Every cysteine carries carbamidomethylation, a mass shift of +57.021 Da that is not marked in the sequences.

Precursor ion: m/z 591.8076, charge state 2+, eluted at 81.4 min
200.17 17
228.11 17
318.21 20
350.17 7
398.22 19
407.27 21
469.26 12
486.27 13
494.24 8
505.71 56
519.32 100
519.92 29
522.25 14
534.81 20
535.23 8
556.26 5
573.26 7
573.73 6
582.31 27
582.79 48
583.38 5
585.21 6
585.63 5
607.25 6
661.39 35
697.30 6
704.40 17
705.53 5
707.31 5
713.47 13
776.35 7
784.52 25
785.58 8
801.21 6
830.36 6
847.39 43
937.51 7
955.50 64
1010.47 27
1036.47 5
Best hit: NISNFSLPYK
Confidence: 99%
Other contenders: n/a
Molecular formula: C55H83N13O16; Calculated monoisotopic mass: 1181.6081 Da; Precursor mass error: -6.3 ppm; Intensity explained: 30%; Bond coverage: 5 of 9; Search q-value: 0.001; Organism: Prymnesium parvum; Observed mass: 1181.601 Da; Residues whose order the peaks leave open: S3-F5, S6-L7, P8-Y9
Identified fragments:
200.17 17 a2
228.11 17 b2
318.21 20 ?
350.17 7 ?
398.22 19 ?
407.27 21 y3
469.26 12 y8-H2O(2+)
486.27 13 ?
494.24 8 ?
505.71 56 ?
519.32 100 ?
519.92 29 ?
522.25 14 ?
534.81 20 y9(2+)
535.23 8 ?
556.26 5 ?
573.26 7 ?
573.73 6 ?
582.31 27 ?
582.79 48 precursor-H2O(2+)
583.38 5 ?
585.21 6 ?
585.63 5 ?
607.25 6 y5
661.39 35 ?
697.30 6 ?
704.40 17 ?
705.53 5 ?
707.31 5 ?
713.47 13 ?
776.35 7 b7
784.52 25 ?
785.58 8 ?
801.21 6 ?
830.36 6 ?
847.39 43 ?
937.51 7 y8-H2O
955.50 64 y8
1010.47 27 ?
1036.47 5 b9

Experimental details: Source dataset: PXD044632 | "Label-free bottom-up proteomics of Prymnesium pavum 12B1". The sample derives from Prymnesium parvum. Sample conditions: strain: 12B1; material: lyophilized cell pellet; extract: tryptic peptides (urea/SDS lysate). Protease: trypsin. Fragmentation by CID; spectra measured on Orbitrap Fusion. Low-resolution MS/MS; allow 0.5 m/z on fragment masses.